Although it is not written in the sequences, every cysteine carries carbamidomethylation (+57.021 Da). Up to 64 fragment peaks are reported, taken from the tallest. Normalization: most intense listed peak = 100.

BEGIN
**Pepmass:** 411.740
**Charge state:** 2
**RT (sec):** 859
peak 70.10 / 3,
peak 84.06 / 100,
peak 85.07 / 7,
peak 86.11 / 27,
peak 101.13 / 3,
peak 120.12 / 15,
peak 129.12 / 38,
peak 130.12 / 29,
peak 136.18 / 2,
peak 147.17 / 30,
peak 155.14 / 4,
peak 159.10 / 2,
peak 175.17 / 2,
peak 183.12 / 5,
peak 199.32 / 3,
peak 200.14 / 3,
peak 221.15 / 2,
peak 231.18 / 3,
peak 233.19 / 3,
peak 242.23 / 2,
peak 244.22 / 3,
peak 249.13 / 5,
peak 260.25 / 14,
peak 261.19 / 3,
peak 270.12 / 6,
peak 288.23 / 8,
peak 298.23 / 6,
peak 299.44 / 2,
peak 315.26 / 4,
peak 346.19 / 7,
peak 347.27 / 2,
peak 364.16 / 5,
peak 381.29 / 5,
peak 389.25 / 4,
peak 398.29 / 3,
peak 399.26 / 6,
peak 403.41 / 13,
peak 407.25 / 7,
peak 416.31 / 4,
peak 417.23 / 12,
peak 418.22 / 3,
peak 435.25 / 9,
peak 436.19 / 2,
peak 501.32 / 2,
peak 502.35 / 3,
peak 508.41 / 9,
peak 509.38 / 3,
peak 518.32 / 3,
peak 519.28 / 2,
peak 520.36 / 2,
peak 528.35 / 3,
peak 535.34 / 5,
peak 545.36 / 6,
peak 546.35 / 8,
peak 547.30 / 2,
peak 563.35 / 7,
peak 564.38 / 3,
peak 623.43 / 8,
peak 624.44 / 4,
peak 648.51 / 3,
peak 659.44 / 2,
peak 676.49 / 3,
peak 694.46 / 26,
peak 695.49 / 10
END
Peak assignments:
86.11 → imm. L/I
101.13 → a1
120.12 → imm. F
129.12 → y1-H2O
147.17 → y1
183.12 → b2-NH3
200.14 → b2
242.23 → y2-H2O
260.25 → y2
298.23 → b3-NH3
315.26 → b3
398.29 → b4-H2O
399.26 → b4-NH3
407.25 → y3
416.31 → b4
508.41 → y4
509.38 → y4 isotope
545.36 → b5-H2O
546.35 → b5-NH3
547.30 → b5-NH3 isotope
563.35 → b5
564.38 → b5 isotope
623.43 → y5
624.44 → y5 isotope
659.44 → b6-NH3
694.46 → y6
695.49 → y6 isotope
Peptide call: KADTFIK
Est. probability: 0.99
PTMs: none
Molecular formula: C38H63N9O11
Calculated mass: 821.4647 Da
Explained intensity: 48%
From protein: 2-oxoglutarate/malate translocase OMT (OMT, A0A125YNC4)
Residues: 20-26

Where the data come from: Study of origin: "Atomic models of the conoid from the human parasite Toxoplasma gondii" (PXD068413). The sample was obtained from Toxoplasma gondii. The digest was prepared with trypsin. Mass spectrometer: Orbitrap Eclipse. Fragment tolerance: 0.5 m/z.